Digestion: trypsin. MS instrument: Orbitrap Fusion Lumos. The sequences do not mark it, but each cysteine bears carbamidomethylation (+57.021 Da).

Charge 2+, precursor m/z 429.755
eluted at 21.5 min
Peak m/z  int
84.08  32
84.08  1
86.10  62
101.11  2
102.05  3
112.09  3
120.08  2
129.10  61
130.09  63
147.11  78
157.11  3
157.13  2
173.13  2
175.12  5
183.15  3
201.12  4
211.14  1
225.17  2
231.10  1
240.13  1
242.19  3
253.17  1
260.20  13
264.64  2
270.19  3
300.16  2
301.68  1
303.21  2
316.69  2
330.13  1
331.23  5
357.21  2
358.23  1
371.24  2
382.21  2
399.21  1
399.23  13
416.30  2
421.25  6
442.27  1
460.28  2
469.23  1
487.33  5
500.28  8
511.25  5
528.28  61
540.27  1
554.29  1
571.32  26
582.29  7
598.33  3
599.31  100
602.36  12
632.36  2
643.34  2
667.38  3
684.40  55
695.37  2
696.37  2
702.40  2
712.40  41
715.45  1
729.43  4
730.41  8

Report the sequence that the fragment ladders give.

A neutral mass of 857.495 Da follows from the precursor at m/z 429.755 with charge 2+.

y-ion series, C-terminus onward, starting at 19.018 (water plus a proton):
y1 147.11: +128.09 = K
y2 260.20: +113.09 = L/I
y3 331.23: +71.03 = A
y4 460.28: +129.05 = E
y6 702.40: +242.12 = a gap consistent with E + L/I, or K + N, or N + Q
Spacing between the final y ion and MH+: 156.10 = R

We read the b series from the N-terminus, starting from a proton (1.007):
b2 270.19: +269.18 = a gap consistent with L/I + R
b3 399.23: +129.04 = E
b4 528.28: +129.05 = E
b5 599.31: +71.03 = A
b6 712.40: +113.09 = L/I
Remainder from the last b ion to MH+ minus water: 128.09 = K

Joining the ladders at b 270.19 and y 702.40: 113.08 = L/I

Assigned peptide RIEEALK, theoretical mass 857.497 Da. The steps do not tell L from I, so the letters chosen there are not shown by the ladders.

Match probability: 0.99
Annotated peaks: 84.08 is imm. K-NH3, 86.10 is imm. L/I, 101.11 is imm. K, 102.05 is imm. E, 112.09 is imm. R-NH3, 129.10 is y1-H2O, 130.09 is y1-NH3, 147.11 is y1, 242.19 is y2-H2O, 253.17 is b2-NH3, 260.20 is y2, 264.64 is b4²⁺, 270.19 is b2, 300.16 is b5²⁺, 330.13 is int(EEA), 331.23 is y3, 371.24 is a3, 382.21 is b3-NH3, 399.23 is b3, 421.25 is parent-NH3²⁺, 442.27 is y4-H2O, 460.28 is y4, 500.28 is a4, 511.25 is b4-NH3, 528.28 is b4, 571.32 is a5, 582.29 is b5-NH3, 599.31 is b5, 684.40 is a6, 695.37 is b6-NH3, 702.40 is y6, 712.40 is b6